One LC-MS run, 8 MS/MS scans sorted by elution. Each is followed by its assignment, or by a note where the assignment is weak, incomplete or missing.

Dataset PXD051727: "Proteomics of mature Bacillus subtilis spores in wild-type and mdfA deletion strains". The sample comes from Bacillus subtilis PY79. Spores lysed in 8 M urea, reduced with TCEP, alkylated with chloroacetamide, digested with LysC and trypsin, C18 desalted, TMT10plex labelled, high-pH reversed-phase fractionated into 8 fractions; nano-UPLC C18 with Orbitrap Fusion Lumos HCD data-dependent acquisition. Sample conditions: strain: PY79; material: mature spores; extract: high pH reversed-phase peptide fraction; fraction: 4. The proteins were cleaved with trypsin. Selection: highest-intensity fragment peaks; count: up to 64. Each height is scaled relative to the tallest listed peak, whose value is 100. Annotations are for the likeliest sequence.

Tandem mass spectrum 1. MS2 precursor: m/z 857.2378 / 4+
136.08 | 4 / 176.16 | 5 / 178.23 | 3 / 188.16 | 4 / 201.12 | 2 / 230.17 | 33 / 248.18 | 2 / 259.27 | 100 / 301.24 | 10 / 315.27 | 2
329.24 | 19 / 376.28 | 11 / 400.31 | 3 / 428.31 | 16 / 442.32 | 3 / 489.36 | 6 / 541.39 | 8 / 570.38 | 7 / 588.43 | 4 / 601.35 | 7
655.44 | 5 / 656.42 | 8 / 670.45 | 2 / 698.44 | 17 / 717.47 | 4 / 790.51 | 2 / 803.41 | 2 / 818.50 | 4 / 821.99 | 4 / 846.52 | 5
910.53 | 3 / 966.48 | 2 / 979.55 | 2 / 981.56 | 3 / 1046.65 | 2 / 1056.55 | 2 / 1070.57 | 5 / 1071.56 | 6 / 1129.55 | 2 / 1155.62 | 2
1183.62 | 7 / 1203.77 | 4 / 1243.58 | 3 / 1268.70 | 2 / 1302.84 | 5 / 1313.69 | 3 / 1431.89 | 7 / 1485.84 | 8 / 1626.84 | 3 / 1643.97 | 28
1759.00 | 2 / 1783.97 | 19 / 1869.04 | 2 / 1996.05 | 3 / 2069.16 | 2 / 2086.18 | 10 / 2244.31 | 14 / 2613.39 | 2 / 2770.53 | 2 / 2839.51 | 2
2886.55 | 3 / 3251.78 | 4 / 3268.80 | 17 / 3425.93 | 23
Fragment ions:
136.08 → Y immonium
230.17 → whole tag
301.24 → a1+
329.24 → b1+
376.28 → y1+
400.31 → a2+
428.31 → b2+
489.36 → y2+
541.39 → b3+
588.43 → y3+
601.35 → internal-N[+0.9840]K[+229.1629]Q
655.44 → b4+
717.47 → y4+
790.51 → a5+
818.50 → b5+
821.99 → y10++
846.52 → y5+
981.56 → b6+
1155.62 → a8+
1183.62 → b8+
1203.77 → y6+
1302.84 → y7+
1431.89 → y8+
1783.97 → b11+
1869.04 → y12-NH3+
3425.93 → precursor+
Possible identities:
1. [+229.1629]-VVINYYSN[+0.9840]K[+229.1629]QDPNEVK[+229.1629]EEVIK[+229.1629]: probable, 95%

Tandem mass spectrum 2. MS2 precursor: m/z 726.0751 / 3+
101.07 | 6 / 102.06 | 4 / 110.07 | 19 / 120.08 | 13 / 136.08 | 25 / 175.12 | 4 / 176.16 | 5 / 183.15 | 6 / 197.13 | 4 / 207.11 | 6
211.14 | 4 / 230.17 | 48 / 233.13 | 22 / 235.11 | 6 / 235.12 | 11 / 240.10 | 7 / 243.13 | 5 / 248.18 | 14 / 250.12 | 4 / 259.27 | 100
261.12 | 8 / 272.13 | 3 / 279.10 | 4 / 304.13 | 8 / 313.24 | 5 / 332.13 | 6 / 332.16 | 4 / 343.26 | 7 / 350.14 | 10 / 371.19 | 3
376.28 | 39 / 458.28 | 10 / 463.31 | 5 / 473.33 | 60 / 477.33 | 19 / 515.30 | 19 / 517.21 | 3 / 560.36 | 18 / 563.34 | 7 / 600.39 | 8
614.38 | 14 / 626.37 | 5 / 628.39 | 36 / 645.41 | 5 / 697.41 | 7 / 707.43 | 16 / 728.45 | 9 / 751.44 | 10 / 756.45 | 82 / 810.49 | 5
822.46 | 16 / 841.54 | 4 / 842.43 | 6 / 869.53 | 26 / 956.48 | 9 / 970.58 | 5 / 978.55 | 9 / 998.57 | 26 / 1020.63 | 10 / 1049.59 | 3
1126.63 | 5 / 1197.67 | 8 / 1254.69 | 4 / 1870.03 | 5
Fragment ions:
101.07 → Q immonium
102.06 → E immonium
120.08 → F immonium
207.11 → internal-FS-CO
230.17 → whole tag
235.11 → internal-FS
243.13 → internal-LE
272.13 → internal-GVD
332.13 → internal-DFS-H2O
332.16 → internal-FSP
343.26 → b1+
350.14 → internal-DFS
371.19 → internal-QLE
376.28 → y1+
458.28 → b2+
473.33 → y2+
515.30 → b3+
560.36 → y3+
600.39 → a4+
628.39 → b4+
707.43 → y4+
728.45 → a5+
756.45 → b5+
822.46 → y5+
841.54 → a6+
869.53 → b6+
970.58 → a7+
978.55 → y7+
998.57 → b7+
1049.59 → y8+
1126.63 → b8+
1197.67 → b9+
1254.69 → b10+
Possible identities:
1. [+229.1629]-LDGLQLEQAGVDFSPK[+229.1629] via the M+1 peak: secure, 99%

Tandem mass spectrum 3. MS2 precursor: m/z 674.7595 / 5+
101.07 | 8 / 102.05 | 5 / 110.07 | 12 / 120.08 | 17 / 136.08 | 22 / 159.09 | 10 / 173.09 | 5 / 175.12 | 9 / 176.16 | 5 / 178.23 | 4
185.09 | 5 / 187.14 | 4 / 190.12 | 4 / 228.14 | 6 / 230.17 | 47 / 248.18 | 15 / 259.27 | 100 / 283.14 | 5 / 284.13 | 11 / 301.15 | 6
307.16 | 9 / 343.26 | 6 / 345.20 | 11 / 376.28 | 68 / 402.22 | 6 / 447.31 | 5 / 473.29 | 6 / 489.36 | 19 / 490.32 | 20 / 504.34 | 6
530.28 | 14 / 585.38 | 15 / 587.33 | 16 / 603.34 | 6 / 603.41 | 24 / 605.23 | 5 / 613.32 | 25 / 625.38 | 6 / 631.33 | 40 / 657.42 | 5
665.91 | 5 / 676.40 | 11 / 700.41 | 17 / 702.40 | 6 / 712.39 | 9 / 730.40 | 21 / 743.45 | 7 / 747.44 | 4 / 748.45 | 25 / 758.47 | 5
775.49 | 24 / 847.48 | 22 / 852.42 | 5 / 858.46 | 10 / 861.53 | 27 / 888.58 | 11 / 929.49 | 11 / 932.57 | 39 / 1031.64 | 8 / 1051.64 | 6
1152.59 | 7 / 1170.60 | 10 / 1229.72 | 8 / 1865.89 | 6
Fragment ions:
101.07 → Q immonium
136.08 → Y immonium
230.17 → whole tag
283.14 → internal-AQT-H2O
301.15 → internal-AQT
345.20 → b1+
376.28 → y1+
402.22 → b2+
489.36 → y2+
530.28 → b3+
603.41 → y3+
613.32 → b4-H2O+
631.33 → b4+
657.42 → y4-NH3+
702.40 → a5+
712.39 → b5-H2O+
730.40 → b5+
758.47 → y5-NH3+
775.49 → y5+
858.46 → b6+
888.58 → y6+
929.49 → b7+
1051.64 → y7+
1170.60 → b10-H2O+
Possible identities:
1. [+229.1629]-N[+0.9840]GQTVQAGTTIAQTIDM[+15.9949]DNLYITANIK[+229.1629]: secure, 99%

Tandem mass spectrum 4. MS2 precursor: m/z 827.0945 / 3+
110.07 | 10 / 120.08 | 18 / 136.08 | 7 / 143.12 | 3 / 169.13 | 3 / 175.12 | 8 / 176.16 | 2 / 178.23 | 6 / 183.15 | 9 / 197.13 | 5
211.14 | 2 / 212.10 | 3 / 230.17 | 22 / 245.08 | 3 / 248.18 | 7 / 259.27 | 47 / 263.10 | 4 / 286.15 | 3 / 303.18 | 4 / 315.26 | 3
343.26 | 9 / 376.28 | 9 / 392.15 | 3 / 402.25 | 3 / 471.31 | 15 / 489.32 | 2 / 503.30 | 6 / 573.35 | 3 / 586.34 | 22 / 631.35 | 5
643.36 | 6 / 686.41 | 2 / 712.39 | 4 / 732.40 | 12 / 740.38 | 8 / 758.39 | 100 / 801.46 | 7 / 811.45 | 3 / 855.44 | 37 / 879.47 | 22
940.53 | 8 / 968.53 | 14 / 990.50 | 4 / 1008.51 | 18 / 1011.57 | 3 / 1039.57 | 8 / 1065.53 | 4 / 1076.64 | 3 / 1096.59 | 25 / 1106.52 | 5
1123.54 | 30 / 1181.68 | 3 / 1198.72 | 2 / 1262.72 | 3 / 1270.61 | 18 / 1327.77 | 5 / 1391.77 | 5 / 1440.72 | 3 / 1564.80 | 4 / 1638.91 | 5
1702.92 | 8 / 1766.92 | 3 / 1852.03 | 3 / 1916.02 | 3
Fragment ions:
120.08 → F immonium
175.12 → y1+
183.15 → internal-PI-CO
211.14 → internal-PI
230.17 → whole tag
245.08 → internal-DE
263.10 → internal-FD
286.15 → y2-NH3+
303.18 → y2+
315.26 → a1+
343.26 → b1+
392.15 → internal-FDE
402.25 → y3+
471.31 → b2+
503.30 → y4+
586.34 → b3+
631.35 → y5+
643.36 → b4+
732.40 → y6+
740.38 → b5-H2O+
758.39 → b5+
855.44 → b6+
879.47 → y7+
940.53 → a7+
968.53 → b7+
990.50 → y8-H2O+
1008.51 → y8+
1011.57 → a8+
1039.57 → b8+
1096.59 → b9+
1106.52 → y9-NH3+
1123.54 → y9+
1270.61 → y10+
1440.72 → y12+
Possible identities:
1. [+229.1629]-IQN[+0.9840]GDPIAGLFDEFTQTVQR: secure, 99%

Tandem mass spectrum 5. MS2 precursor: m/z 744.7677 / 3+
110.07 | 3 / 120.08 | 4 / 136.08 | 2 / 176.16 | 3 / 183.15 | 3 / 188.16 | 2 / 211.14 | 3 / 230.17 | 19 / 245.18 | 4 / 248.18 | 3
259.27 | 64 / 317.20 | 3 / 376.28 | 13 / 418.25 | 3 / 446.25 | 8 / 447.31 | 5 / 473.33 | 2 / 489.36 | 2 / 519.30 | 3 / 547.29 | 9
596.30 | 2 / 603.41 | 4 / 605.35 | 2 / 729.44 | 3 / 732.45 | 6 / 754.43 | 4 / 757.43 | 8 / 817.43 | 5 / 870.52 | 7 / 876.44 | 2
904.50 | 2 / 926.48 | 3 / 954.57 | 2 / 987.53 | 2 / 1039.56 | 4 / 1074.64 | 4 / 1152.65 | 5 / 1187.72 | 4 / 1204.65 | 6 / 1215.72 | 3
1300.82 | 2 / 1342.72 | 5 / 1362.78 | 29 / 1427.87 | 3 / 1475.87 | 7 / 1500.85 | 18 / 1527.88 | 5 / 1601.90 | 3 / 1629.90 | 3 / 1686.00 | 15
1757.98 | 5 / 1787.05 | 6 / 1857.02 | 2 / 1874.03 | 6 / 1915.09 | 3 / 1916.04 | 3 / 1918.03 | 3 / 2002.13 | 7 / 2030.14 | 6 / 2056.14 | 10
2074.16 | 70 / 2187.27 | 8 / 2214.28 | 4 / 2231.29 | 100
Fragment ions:
230.17 → whole tag
317.20 → b1+
376.28 → y1+
418.25 → a2+
446.25 → b2+
447.31 → y2+
519.30 → a3+
547.29 → b3+
603.41 → y4+
729.44 → y12-H2O++
754.43 → y5+
757.43 → b5+
870.52 → b6+
926.48 → y7+
1039.56 → y8+
1152.65 → y9+
1362.78 → y11+
1475.87 → y12+
1601.90 → a13+
1629.90 → b13+
1686.00 → y14+
1787.05 → y15+
1857.02 → b16+
Possible identities:
1. [+229.1629]-SETPILPILIGDEGVAK[+229.1629] with a sodium ion in place of a proton (+21.982 Da); the site is not settled: probable, 90%

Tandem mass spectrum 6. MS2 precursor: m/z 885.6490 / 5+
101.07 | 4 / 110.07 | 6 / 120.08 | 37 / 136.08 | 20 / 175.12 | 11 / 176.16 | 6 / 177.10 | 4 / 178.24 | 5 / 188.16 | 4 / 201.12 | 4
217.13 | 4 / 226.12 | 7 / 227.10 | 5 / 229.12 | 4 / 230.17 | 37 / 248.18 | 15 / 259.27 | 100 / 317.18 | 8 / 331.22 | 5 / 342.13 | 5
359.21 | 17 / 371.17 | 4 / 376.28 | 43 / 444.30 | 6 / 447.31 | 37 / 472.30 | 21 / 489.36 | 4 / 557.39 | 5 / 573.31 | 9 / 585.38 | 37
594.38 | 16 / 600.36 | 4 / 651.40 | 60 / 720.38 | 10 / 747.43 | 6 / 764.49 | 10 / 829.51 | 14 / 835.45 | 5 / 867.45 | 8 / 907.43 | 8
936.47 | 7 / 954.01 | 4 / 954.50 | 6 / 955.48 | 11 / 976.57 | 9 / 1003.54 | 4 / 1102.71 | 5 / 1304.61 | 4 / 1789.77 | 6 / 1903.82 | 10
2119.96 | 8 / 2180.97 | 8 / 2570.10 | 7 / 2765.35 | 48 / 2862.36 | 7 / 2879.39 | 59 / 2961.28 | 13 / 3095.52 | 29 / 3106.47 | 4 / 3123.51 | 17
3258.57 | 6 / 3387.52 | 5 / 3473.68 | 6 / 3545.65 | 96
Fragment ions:
101.07 → Q immonium
110.07 → H immonium
120.08 → F immonium
136.08 → Y immonium
201.12 → internal-DL-CO
226.12 → internal-PQ
229.12 → internal-DL
230.17 → whole tag
331.22 → a1+
359.21 → b1+
376.28 → y1+
444.30 → a2+
447.31 → y2+
472.30 → b2+
557.39 → a3+
585.38 → b3+
594.38 → y3+
651.40 → y4+
764.49 → y5+
829.51 → b5+
954.01 → b14++
976.57 → b6+
2765.35 → b21+
2862.36 → b22-NH3+
2879.39 → b22+
3095.52 → a24+
3106.47 → b24-NH3+
3123.51 → b24+
3545.65 → b28+
Possible identities:
1. [+229.1629]-ELLPFFPQAPHREDEEEERADNPFYSGDLLGFAK[+229.1629] via the M+2 peak: probable, 90%

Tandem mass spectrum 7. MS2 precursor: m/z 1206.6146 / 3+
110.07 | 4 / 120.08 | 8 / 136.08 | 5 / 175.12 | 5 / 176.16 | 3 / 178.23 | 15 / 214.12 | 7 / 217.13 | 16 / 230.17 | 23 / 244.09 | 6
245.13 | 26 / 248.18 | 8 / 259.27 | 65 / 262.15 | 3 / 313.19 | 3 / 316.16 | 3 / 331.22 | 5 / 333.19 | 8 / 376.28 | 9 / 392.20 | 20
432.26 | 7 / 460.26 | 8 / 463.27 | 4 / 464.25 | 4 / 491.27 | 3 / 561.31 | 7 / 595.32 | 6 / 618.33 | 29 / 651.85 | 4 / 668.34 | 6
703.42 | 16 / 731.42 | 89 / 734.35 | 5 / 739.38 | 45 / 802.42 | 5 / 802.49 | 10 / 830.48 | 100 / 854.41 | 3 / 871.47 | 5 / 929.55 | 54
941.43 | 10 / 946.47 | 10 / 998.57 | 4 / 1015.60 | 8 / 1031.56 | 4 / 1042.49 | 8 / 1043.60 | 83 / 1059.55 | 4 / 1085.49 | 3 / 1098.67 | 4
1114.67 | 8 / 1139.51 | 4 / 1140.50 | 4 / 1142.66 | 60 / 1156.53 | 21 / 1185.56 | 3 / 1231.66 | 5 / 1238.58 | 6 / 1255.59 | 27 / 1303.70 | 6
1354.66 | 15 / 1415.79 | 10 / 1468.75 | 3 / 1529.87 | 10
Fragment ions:
120.08 → F immonium
136.08 → Y immonium
214.12 → internal-VN
217.13 → internal-PF-CO
230.17 → whole tag
245.13 → internal-PF
313.19 → internal-VVN
316.16 → y3-NH3+
331.22 → b1+
333.19 → y3+
392.20 → internal-PFF
432.26 → y4+
460.26 → b2+
491.27 → internal-VPFF
561.31 → b3+
595.32 → y5+
618.33 → b4+
703.42 → a5+
731.42 → b5+
739.38 → y7+
802.49 → a6+
830.48 → b6+
854.41 → y8+
929.55 → b7+
941.43 → y9+
1015.60 → a8+
1042.49 → y10+
1043.60 → b8+
1114.67 → a9+
1142.66 → b9+
1156.53 → y11+
1238.58 → y12-NH3+
1255.59 → y12+
1354.66 → y13+
Possible identities:
1. [+229.1629]-TETGLVVNVPFFVN[+0.9840]EGDTLVVNTSDGSYVSRA via the M+1 peak: uncertain, 55%
2. [+229.1629]-TETGLVVNVPFFVNEGDTLVVNTSDGSYVSRA via the M+2 peak: outside chance, 35%

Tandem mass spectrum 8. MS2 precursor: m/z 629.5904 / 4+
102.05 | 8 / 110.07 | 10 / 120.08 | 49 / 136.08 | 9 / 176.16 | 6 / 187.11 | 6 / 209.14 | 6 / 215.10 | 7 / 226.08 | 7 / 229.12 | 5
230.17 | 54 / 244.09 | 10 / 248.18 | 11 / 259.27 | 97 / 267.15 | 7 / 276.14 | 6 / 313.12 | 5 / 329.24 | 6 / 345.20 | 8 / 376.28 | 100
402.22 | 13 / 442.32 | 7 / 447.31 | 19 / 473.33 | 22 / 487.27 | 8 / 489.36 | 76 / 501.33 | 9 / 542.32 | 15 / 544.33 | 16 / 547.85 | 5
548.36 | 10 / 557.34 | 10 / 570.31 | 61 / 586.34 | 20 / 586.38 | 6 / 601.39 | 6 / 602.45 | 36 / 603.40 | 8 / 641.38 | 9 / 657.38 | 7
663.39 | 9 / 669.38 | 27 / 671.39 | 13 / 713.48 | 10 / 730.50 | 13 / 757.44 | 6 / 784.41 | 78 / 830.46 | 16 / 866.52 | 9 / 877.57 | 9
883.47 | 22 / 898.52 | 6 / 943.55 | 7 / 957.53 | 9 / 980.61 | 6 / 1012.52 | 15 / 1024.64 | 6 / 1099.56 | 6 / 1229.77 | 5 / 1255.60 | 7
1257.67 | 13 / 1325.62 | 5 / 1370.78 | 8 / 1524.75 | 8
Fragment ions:
102.05 → E immonium
120.08 → F immonium
187.11 → internal-VD-CO
215.10 → internal-VD
226.08 → internal-EN-H2O
229.12 → internal-VE
230.17 → whole tag
244.09 → internal-EN
276.14 → internal-FQ
345.20 → b1+
376.28 → y1+
402.22 → b2+
489.36 → y2+
542.32 → a4+
570.31 → b4+
602.45 → y3+
641.38 → a5+
669.38 → b5+
713.48 → y4-NH3+
730.50 → y4+
784.41 → b6+
877.57 → y5+
883.47 → b7+
1012.52 → b8+
1024.64 → y6+
1255.60 → b10+
1325.62 → b11-NH3+
Possible identities:
1. [+229.1629]-DGPAVDVENESFFFQLIK[+229.1629] via the M+2 peak: secure, 98%